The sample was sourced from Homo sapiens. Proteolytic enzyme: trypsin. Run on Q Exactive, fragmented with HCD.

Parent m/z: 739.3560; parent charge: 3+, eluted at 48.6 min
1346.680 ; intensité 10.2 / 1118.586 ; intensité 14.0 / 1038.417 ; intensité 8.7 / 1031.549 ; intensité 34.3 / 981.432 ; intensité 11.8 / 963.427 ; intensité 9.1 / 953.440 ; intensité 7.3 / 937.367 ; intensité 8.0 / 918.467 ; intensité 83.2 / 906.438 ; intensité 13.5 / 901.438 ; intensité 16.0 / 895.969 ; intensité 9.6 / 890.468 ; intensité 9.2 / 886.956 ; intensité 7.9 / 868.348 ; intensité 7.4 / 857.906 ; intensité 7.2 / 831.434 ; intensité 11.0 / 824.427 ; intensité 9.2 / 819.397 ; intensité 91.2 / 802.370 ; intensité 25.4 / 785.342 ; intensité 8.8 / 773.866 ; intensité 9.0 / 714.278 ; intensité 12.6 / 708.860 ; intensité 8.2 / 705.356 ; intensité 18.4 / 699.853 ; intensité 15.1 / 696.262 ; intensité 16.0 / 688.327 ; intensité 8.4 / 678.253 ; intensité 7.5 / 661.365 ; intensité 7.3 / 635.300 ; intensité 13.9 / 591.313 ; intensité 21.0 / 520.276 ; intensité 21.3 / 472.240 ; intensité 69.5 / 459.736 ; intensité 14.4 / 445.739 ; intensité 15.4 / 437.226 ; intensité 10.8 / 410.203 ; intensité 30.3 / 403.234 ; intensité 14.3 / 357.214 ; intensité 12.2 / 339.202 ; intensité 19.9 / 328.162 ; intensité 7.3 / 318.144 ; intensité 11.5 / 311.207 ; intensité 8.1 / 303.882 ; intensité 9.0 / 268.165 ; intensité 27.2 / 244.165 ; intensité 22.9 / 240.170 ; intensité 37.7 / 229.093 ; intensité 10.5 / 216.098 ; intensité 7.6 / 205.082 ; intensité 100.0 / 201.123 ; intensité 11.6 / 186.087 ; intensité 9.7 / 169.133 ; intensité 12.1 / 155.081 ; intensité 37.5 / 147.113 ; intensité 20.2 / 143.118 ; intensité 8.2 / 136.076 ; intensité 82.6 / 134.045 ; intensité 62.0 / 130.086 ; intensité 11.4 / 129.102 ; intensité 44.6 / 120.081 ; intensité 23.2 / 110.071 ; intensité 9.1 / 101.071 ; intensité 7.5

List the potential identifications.
KDLYANNVLSGGTTM(ox)YPGIAD
Certainty: very strong
Could also be: n/a

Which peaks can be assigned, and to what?
y1 at 134.045; imm Y at 136.076; int PG at 155.081; int AN at 186.087; int LS at 201.123; y2 at 205.082; int GGT at 216.098; int NN at 229.093; int PGI at 268.165; int YPG at 318.144; int NNV at 328.162; b3-H2O at 339.202; b3 at 357.214; b7(2+) at 410.203; b8(2+) at 459.736; y5 at 472.240; b4 at 520.276; b5 at 591.313; y6 at 635.300; b6-NH3 at 688.327; b6 at 705.356; b14-H2O(2+) at 708.860; b7-NH3 at 802.370; b7 at 819.397; a8 at 890.468; b8-NH3 at 901.438; b8 at 918.467; b9 at 1031.549; b10 at 1118.586

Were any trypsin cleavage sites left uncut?
1, C-terminal to K1.

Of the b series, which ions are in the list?
b3, b4, b5, b6, b7, b8, b9 and b10.